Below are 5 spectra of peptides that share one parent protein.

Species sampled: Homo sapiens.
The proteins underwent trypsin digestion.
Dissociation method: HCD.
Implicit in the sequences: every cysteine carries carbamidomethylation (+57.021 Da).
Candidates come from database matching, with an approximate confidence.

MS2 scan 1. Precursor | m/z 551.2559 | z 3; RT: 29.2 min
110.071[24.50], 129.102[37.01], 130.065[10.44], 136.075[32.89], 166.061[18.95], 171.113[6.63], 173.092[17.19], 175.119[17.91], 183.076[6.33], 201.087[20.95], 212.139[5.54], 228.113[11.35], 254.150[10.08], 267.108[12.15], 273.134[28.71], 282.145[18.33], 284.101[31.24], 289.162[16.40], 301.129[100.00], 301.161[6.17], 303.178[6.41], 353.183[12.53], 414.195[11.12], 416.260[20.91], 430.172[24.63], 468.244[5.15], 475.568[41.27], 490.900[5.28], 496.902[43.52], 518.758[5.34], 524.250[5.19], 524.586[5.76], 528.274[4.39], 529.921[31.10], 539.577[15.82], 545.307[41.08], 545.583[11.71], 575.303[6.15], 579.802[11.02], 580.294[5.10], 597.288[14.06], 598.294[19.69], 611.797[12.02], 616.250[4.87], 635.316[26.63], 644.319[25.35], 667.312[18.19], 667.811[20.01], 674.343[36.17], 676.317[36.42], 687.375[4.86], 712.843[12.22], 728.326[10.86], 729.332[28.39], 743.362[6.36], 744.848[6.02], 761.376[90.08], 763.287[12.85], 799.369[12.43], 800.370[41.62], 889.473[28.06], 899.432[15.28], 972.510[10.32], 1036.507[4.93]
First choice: YHEWM[Oxidation]KSEELQR (very high, 99%)
Labelled peaks: 110.07: H immonium, 136.08: Y immonium, 175.12: y1+, 267.11: internal HE, 273.13: a2+, 301.13: b2+, 303.18: y2+, 416.26: y3+, 430.17: b3+, 496.90: y11+++, 518.76: y8++, 528.27: y4-NH3+, 529.92: prec-CH4SO+++, 545.31: y4+, 545.58: prec-NH3+++, 579.80: y9-CH4SO++, 611.80: y9++, 616.25: b4+, 644.32: y10-CH4SO++, 667.31: y10-H2O++, 667.81: y10-NH3++, 674.34: y5+, 676.32: y10++, 712.84: y11-CH4SO++, 743.36: y6-H2O+, 744.85: y11++, 761.38: y6+, 763.29: b5+, 889.47: y7+, 972.51: y8-CH4SO+, 1036.51: y8+

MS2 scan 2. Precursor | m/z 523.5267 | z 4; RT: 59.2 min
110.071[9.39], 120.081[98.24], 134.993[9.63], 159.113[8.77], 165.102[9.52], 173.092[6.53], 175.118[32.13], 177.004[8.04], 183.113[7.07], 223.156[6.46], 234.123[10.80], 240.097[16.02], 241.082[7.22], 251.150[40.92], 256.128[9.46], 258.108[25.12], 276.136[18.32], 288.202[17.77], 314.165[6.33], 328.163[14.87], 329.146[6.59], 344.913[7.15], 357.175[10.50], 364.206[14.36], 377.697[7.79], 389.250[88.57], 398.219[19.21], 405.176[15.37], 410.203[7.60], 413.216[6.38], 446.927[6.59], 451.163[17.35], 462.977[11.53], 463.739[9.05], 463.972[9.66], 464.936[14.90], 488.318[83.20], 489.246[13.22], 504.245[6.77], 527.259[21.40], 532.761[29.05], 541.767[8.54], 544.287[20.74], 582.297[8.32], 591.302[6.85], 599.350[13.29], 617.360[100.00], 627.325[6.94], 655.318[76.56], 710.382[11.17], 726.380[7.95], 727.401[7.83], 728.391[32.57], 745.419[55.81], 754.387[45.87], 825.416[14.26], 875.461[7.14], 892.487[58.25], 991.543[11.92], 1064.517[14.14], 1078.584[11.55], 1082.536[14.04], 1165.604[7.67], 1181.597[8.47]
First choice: LHFEQVATSSVFQEVTLR (very high, 99%)
Labelled peaks: 110.07: H immonium, 120.08: F immonium, 173.09: internal AT, 175.12: y1+, 223.16: a2+, 240.10: internal EQ-H2O, 251.15: b2+, 258.11: internal EQ, 276.14: internal FQ, 288.20: y2+, 328.16: b5++, 357.18: internal EQV, 364.21: y6-H2O++, 377.70: b6++, 389.25: y3+, 398.22: b3+, 405.18: internal FEQ, 413.22: b7++, 463.74: b8++, 488.32: y4+, 504.25: internal FEQV, 527.26: b4+, 541.77: b10-H2O++, 591.30: b11-H2O++, 599.35: y5-H2O+, 617.36: y5+, 627.33: a5+, 655.32: b5+, 710.38: y13-NH3++, 727.40: y6-H2O+, 728.39: y6-NH3+, 745.42: y6+, 754.39: b6+, 825.42: b7+, 875.46: y7-NH3+, 892.49: y7+, 1078.58: y9+, 1181.60: b11-H2O+

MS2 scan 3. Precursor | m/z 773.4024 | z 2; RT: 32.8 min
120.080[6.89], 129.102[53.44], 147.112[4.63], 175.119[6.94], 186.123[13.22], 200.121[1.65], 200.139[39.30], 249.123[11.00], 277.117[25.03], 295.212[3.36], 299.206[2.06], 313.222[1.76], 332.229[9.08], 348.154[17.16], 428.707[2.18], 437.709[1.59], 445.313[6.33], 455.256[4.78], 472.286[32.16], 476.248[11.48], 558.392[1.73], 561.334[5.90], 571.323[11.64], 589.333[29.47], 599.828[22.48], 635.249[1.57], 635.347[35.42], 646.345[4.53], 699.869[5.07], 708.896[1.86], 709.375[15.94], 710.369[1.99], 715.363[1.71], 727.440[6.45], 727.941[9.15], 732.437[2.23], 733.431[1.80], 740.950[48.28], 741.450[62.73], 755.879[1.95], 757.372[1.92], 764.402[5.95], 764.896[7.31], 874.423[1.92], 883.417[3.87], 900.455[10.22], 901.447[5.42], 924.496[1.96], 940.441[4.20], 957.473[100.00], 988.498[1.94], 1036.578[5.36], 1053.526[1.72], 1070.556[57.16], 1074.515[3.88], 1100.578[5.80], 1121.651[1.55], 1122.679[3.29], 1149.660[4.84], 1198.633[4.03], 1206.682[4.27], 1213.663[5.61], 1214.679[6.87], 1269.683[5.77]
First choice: FEAKIGQGNEPSIR (very high, 99%)
Labelled peaks: 120.08: F immonium, 175.12: y1+, 200.14: internal AK, 249.12: a2+, 277.12: b2+, 299.21: internal KIG, 313.22: internal AKI, 348.15: b3+, 455.26: y4-NH3+, 472.29: y4+, 476.25: b4+, 561.33: a5+, 571.32: b5-H2O+, 589.33: b5+, 599.83: y11++, 635.35: y12++, 699.87: y13++, 715.36: y6+, 764.40: prec-H2O++, 764.90: prec-NH3++, 883.42: y8-NH3+, 900.46: y8+, 940.44: y9-NH3+, 957.47: y9+, 1053.53: y10-NH3+, 1070.56: y10+, 1074.52: b10+, 1269.68: y12+

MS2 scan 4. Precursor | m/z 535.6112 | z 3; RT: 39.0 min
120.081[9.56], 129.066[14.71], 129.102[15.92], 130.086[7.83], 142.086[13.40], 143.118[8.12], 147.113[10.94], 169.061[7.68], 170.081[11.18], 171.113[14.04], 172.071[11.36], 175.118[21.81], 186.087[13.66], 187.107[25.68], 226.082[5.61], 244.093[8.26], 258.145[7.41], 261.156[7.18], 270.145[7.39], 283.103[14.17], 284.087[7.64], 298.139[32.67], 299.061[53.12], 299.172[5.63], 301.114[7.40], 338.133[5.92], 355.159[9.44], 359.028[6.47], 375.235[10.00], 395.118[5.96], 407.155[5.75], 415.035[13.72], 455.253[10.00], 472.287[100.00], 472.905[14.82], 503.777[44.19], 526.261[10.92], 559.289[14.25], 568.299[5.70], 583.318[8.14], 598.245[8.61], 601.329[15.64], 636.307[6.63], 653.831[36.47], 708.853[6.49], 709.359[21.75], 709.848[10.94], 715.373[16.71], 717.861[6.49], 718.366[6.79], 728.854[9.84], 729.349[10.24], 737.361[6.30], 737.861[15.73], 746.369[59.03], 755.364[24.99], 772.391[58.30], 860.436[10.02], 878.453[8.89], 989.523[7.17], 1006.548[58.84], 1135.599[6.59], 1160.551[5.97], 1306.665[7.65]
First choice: IGQGNEPSIRMFQK (very high, 99%)
Labelled peaks: 120.08: F immonium, 129.10: y1-H2O+, 130.09: y1-NH3+, 143.12: a2+, 147.11: y1+, 171.11: b2+, 258.15: y2-NH3+, 283.10: internal GNE-H2O, 299.17: b3+, 301.11: internal GNE, 455.25: y7++, 503.78: y8++, 559.29: y9-H2O++, 568.30: y9++, 653.83: y11++, 708.85: y12-H2O++, 709.36: y12-NH3++, 717.86: y12++, 718.37: y12++ iso1, 737.36: y13-H2O++, 737.86: y13-NH3++, 746.37: y13++, 989.52: y8-NH3+, 1006.55: y8+, 1135.60: y9+, 1306.67: y11+

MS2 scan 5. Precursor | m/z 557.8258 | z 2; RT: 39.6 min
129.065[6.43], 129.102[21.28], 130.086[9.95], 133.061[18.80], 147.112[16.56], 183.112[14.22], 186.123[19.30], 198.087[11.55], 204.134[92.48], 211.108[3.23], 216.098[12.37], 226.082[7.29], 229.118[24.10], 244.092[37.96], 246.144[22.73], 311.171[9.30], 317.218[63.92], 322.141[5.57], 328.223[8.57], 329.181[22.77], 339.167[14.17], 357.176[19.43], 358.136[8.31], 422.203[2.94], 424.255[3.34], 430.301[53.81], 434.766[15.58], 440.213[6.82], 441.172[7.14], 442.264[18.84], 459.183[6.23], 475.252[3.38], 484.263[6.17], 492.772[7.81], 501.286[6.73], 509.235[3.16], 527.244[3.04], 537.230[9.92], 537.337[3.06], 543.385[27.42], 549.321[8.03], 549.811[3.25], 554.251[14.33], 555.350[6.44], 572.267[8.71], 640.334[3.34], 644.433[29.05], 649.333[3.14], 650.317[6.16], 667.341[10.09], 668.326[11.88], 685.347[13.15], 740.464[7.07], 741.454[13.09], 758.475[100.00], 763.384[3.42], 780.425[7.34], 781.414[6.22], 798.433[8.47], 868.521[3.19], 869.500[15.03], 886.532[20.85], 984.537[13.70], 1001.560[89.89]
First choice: LN[Deamidated]QNTLLLGK (very high, 99%)
Labelled peaks: 129.10: y1-H2O+, 130.09: y1-NH3+, 147.11: y1+, 186.12: y2-H2O+, 198.09: internal NT-H2O, 204.13: y2+, 211.11: b2-H2O+, 216.10: internal NT, 229.12: b2+, 244.09: internal N[Deamidated]Q, 317.22: y3+, 328.22: internal TLL, 329.18: a3+, 339.17: b3-H2O+, 357.18: b3+, 358.14: internal N[Deamidated]QN, 430.30: y4+, 434.77: y8-H2O++, 442.26: internal NTLL, 459.18: internal N[Deamidated]QNT, 492.77: y9-NH3++, 501.29: y9++, 543.39: y5+, 554.25: b5-H2O+, 572.27: b5+, 644.43: y6+, 667.34: b6-H2O+, 668.33: b6-NH3+, 685.35: b6+, 740.46: y7-H2O+, 741.45: y7-NH3+, 758.48: y7+, 780.43: b7-H2O+, 781.41: b7-NH3+, 798.43: b7+, 868.52: y8-H2O+, 869.50: y8-NH3+, 886.53: y8+, 984.54: y9-NH3+, 1001.56: y9+

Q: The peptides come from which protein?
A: Alpha/beta-tubulin-N-acetyltransferase 9 (NAT9, Q9BTE0).

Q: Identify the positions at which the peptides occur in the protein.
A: LNQNTLLLGK (3-12), YHEWMKSEELQR (28-39), FEAKIGQGNEPSIR (141-154), IGQGNEPSIRMFQK (145-158), LHFEQVATSSVFQEVTLR (159-176).

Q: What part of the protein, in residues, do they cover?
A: The protein has 207 residues and they cover 58 of them (28%).